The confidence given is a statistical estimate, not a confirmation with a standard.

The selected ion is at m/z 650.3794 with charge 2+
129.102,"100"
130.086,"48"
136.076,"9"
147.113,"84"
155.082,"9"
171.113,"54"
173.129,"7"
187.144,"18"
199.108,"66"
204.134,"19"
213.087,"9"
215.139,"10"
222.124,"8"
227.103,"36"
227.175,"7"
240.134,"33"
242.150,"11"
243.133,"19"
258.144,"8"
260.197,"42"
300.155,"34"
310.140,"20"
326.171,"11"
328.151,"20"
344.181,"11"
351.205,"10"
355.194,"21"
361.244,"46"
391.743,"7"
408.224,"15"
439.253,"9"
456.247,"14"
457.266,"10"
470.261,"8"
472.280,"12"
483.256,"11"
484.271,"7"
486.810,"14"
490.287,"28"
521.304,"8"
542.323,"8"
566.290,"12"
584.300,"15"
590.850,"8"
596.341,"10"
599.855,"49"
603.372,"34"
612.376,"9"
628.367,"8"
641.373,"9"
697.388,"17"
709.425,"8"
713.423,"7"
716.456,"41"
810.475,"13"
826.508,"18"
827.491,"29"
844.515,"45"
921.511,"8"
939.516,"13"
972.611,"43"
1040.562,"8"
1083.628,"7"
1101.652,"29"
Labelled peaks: 147.113: y1, 260.197: y2, 361.244: y3, 490.287: y4, 603.372: y5, 716.456: y6, 844.515: y7, 972.611: y8, 486.810: y8^2+, 1101.652: y9, 599.855: y10^2+, 199.108: b2, 328.151: b3, 456.247: b4, 584.300: b5, 697.388: b6, 810.475: b7, 939.516: b8, 470.261: b8^2+, 1040.562: b9, 129.102: y1-H2O, 130.086: y1-NH3, 472.280: y4-H2O, 826.508: y7-H2O, 827.491: y7-NH3, 542.323: y9-H2O^2+, 590.850: y10-H2O^2+, 310.140: b3-H2O, 566.290: b5-H2O, 921.511: b8-H2O, 171.113: a2, 300.155: a3, 641.373: parent-H2O^2+, 187.144: internal TL-CO, 215.139: internal TL, 227.103: internal PE, 227.175: internal LL, 240.134: internal EK-H2O, 242.150: internal QL, 243.133: internal LE, 258.144: internal EK, 326.171: internal LET-H2O, 344.181: internal LET, 457.266: internal LLET, 483.256: internal PEKQ, 596.341: internal PEKQL, 709.425: internal PEKQLL
Suggested sequence: TPEKQLLETLK (99%)
Formula: C58H102N14O19
Precursor error: -0.2 ppm
Backbone bonds with an ion: 10 of 10
Order taken from the database: none

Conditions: Recorded for this sample: run type: standard. Precursor fragmentation: HCD. These are synthetic peptides, not a digest.